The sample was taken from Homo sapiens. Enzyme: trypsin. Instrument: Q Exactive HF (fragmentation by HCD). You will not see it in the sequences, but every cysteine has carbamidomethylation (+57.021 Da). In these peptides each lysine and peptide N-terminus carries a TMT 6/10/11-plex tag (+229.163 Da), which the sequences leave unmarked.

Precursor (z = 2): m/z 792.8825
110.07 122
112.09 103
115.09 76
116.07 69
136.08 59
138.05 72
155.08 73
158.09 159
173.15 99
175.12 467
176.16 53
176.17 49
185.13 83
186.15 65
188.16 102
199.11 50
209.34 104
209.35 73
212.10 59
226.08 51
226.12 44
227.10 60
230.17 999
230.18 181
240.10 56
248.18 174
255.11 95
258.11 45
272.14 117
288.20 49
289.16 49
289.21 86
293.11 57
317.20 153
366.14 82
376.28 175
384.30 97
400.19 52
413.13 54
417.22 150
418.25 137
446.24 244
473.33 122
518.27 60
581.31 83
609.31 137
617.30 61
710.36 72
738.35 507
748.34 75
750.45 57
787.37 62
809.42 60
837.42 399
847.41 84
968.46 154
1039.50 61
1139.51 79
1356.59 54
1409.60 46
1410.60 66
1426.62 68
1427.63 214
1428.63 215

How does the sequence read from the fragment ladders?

A precursor at m/z 792.8825 with charge 2+ means a neutral mass of 1583.750 Da.

Take water plus a proton (19.018) as the start and read the y series from the C-terminus:
y1 175.12: +156.10 = R
y2 289.16: +114.04 = N
y3 417.22: +128.06 = Q
y5 617.30: +200.08 = possibly A + E (order not shown)
y6 748.34: +131.04 = M
y7 847.41: +99.07 = V
y9 1139.51: +292.10 = possibly E + Y (order not shown)
Delta (MH+ - last y): 445.25 = possibly D + T, or E + S, after taking off the terminal +229.16 (order not shown)

Beginning at a proton (1.007), read the b ions from the N-terminus:
b1 317.20: +316.19 = S with the terminal +229.16
b2 446.24: +129.04 = perhaps E
b3 609.31: +163.07 = Y
b4 738.35: +129.04 = E
b5 837.42: +99.07 = V
b6 968.46: +131.04 = M
b7 1039.50: +71.04 = A

Between the cleavages of b 1039.50 and y 417.22, by the precursor mass: 129.05 = E

Putting the steps together: S{129.04}YEVMAEQNR. This is not a full sequence.

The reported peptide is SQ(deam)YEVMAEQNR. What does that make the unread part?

Q(deam) weighs 129.043, for the gap of 129.04.
Its calculated mass is 1583.745 Da, and the precursor gives 1583.750.

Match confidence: near certain
Identified fragments: 175.12 y1; 289.16 y2; 417.22 y3; 617.30 y5; 748.34 y6; 847.41 y7; 1139.51 y9; 317.20 b1; 446.24 b2; 609.31 b3; 738.35 b4; 837.42 b5; 968.46 b6; 1039.50 b7; 158.09 y1-NH3; 272.14 y2-NH3; 400.19 y3-NH3; 289.21 a1; 418.25 a2; 581.31 a3; 710.36 a4; 809.42 a5; 240.10 int(EQ-H2O); 258.11 int(EQ); 293.11 int(Q(deam)Y); 112.09 immonium R-NH3; 136.08 immonium Y; 230.17 intact tag